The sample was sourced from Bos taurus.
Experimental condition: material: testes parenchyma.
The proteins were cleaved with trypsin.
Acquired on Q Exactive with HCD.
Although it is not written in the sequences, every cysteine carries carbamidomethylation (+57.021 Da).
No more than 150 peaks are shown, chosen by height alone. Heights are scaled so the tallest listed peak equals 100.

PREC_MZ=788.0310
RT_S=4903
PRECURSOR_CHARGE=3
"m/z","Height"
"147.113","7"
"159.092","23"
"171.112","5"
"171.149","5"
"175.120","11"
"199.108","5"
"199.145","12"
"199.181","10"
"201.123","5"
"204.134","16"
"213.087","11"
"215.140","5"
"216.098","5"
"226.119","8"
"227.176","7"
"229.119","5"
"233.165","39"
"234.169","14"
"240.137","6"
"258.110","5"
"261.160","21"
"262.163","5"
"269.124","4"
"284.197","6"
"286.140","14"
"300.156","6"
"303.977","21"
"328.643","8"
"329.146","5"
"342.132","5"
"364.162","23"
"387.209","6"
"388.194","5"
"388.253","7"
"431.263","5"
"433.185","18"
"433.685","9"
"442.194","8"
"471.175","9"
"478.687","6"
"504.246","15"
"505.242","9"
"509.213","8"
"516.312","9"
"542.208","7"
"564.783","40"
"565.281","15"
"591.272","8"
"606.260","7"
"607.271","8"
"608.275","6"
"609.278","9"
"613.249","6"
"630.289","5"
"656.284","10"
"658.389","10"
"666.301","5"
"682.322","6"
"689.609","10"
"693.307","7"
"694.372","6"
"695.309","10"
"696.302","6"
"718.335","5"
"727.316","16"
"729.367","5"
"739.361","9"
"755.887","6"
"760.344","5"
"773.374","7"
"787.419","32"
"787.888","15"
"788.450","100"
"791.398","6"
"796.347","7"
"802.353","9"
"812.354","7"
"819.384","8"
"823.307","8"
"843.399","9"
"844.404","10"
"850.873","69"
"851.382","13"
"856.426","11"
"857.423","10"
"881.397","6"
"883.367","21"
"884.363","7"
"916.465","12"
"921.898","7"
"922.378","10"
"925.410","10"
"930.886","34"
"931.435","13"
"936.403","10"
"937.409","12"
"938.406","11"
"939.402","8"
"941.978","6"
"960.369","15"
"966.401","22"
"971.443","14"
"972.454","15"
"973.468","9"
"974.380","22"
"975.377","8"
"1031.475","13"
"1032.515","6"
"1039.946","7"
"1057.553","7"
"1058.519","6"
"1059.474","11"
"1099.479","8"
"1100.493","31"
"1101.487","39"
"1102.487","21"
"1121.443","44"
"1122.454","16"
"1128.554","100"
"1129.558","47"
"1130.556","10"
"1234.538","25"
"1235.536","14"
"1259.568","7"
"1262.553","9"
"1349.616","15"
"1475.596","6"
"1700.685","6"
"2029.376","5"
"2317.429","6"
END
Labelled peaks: 1128.554 y11; 1129.558 y11 iso1; 1121.443 b9; 564.783 y11^2; 1234.538 b10; 364.162 b6^2; 974.380 b8; 1122.454 b9 iso1; 727.316 b6; 204.134 y2; 565.281 y11^2 iso1; 1235.536 b10 iso1; 916.465 y9; 1130.556 y11 iso2; 656.284 b5; 658.389 y7; 471.175 internal PDEE; 516.312 y5; 1099.479 b20-H2O^2; 509.213 b4; 328.643 b5^2; 975.377 b8 iso1; 147.113 y1; 542.208 internal PDEEA; 388.253 y4; 796.347 b7-H2O; 478.687 b8-H2O^2; 613.249 internal PDEEAA; 342.132 internal PDE; 666.301 b11^2; 329.146 b5^2 iso1
Proposed peptide: HEQNFASCFLPDEEAAQALGK - almost certain, 99%
Calculated mass: 2361.0696 Da
Mass error: +0.7 ppm
Bond coverage: 13 of 20
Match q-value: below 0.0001
From protein: Cullin 7 (CUL7, E1BK00)
Protein positions: 1011-1031
Taxon: Bos taurus
Precursor neutral mass: 2361.071 Da